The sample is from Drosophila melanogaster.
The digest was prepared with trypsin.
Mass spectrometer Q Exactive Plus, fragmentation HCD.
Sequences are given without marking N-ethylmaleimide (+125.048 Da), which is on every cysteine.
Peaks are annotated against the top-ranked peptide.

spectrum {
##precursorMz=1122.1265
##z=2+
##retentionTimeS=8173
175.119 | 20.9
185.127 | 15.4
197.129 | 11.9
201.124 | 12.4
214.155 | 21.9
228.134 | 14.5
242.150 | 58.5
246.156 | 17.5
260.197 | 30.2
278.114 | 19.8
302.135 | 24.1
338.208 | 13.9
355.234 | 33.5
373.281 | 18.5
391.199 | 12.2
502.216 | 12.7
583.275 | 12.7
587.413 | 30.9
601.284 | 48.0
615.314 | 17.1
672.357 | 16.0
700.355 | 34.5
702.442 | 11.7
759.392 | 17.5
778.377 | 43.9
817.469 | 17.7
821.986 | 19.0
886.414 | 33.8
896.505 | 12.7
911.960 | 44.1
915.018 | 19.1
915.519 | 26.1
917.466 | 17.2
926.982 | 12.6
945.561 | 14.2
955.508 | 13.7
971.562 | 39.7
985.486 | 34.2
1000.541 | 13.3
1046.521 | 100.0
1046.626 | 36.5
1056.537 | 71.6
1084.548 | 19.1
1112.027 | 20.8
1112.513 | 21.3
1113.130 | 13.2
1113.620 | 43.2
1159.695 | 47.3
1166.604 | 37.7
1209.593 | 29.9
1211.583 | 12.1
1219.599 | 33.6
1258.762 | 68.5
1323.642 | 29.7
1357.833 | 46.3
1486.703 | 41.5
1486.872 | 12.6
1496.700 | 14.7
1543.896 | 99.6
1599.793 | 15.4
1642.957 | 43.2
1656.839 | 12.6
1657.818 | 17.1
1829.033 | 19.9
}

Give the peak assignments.
y2 260.197, b3 302.135, y3 373.281, b6-H2O 583.275, y5 587.413, b6 601.284, a7 672.357, b7 700.355, y6 702.442, y7 817.469, y15++ 821.986, b9 886.414, y17++ 915.018, y17++ isotope 915.519, b18-H2O++ 926.982, y8 945.561, y18++ 971.562, b10 985.486, b11 1084.548, p-H2O++ 1113.130, p-NH3++ 1113.620, y10 1159.695, y11 1258.762, y12 1357.833, y13 1486.872, y14 1543.896, y15 1642.957, b16 1656.839, y17 1829.033

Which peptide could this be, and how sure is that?
1) VSDLGQ[Deamidated]VGEVVITKDDTLLLK 0.98